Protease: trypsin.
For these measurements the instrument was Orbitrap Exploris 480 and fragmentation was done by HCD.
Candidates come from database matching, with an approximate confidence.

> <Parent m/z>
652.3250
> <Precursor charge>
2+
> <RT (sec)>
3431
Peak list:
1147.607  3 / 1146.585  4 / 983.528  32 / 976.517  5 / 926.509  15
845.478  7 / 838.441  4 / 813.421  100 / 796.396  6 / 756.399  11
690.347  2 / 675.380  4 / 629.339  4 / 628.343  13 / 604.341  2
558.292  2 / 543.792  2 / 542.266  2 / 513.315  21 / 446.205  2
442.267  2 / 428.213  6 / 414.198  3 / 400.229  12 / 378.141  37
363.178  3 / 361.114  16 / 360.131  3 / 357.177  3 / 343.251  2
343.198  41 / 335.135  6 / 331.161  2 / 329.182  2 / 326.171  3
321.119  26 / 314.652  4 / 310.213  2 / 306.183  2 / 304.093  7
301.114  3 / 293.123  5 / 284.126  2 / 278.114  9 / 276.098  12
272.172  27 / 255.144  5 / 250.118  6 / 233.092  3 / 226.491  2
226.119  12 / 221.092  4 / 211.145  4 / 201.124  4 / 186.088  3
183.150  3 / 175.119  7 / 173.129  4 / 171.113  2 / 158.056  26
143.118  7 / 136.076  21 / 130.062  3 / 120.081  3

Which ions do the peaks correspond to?
130.06 a1 | 136.08 Y immonium | 143.12 internal GI-28 | 158.06 b1 | 171.11 internal GI | 175.12 y1 | 186.09 internal GQ | 221.09 internal YG | 226.12 internal QP | 255.14 y2-17 | 272.17 y2 | 293.12 a2 | 301.11 internal GQD | 304.09 b2-17 | 321.12 b2 | 357.18 internal QDI | 360.13 b3-18 | 361.11 b3-17 | 378.14 b3 | 400.23 y3 | 414.20 internal IGQD | 513.32 y4 | 628.34 y5 | 756.40 y6 | 796.40 y7-17 | 813.42 y7 | 926.51 y8 | 983.53 y9 | 1146.59 y10

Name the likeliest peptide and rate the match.
1. [Carbamyl]-NYGIGQDIQPR, probability 85%

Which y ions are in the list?
y1, y2, y3, y4, y5, y6, y7, y8, y9 and y10.

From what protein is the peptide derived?
60S ribosomal protein L8 (rpl8, A0ABP0BLZ0, Sporothrix eucalyptigena), residues 36 to 46.